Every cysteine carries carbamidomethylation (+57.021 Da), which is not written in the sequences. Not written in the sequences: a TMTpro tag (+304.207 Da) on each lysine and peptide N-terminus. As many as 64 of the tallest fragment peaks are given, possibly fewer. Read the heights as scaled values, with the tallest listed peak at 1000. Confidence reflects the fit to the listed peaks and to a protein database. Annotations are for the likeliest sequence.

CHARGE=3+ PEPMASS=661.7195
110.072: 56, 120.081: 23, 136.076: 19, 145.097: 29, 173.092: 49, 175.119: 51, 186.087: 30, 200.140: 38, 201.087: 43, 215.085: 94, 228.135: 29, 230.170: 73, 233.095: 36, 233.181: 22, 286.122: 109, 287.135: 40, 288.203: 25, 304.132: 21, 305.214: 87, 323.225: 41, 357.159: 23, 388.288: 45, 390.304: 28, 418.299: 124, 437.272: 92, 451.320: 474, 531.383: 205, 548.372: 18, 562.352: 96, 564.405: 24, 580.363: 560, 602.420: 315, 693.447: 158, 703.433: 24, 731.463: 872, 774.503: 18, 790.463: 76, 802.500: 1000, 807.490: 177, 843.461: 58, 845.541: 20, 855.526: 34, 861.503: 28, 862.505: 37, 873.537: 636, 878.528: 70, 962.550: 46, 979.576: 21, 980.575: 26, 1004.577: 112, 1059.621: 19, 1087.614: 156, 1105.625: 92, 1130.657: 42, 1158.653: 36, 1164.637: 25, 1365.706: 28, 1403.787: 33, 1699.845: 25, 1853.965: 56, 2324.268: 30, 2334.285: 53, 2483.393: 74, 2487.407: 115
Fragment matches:
145.097 → internal TA-28
173.092 → internal TA
186.087 → internal AN
200.140 → internal NL-28
201.087 → internal AE
215.085 → internal MT-18
228.135 → internal NL
233.095 → internal MT
286.122 → internal AMT-18
287.135 → internal TAN
304.132 → internal AMT
305.214 → intact tag
390.304 → a1
418.299 → b1
451.320 → y1
531.383 → b2
562.352 → y2-18
580.363 → y2
602.420 → b3
693.447 → y3
731.463 → b4
774.503 → a5
790.463 → y4-17
802.500 → b5
807.490 → y4
845.541 → a6
855.526 → b6-18
861.503 → y5-17
873.537 → b6
878.528 → y5
962.550 → y6-17
979.576 → y6
1004.577 → b7
1087.614 → b8-18
1105.625 → b8
1158.653 → b9-18
1164.637 → y8-17
1403.787 → b11
Leading candidate: LLAEAAMTANLEK - 0.99
Modifications: only the fixed ones
Elemental formula: C75[13C]14H153N17[15N]4O26S
Theoretical neutral mass: 1982.1367 Da
Error: -0.0 ppm
Explained intensity: 85%
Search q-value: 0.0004
Protein: long-chain-fatty-acid--CoA ligase (ACSL3, A0A9F2NR38)
Order taken from the database: none

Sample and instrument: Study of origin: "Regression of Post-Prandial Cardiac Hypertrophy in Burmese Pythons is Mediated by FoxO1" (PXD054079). Sample source (organism): Python bivittatus. The sample: material: heart ventricle tissue; mixed: pooled feeding timepoints (TMT multiplex). Proteins were cut into peptides with trypsin. MS/MS acquired on Q Exactive HF-X. Peaks come from MaxQuant's processed lists, in which most multiply charged fragments are given as 1+.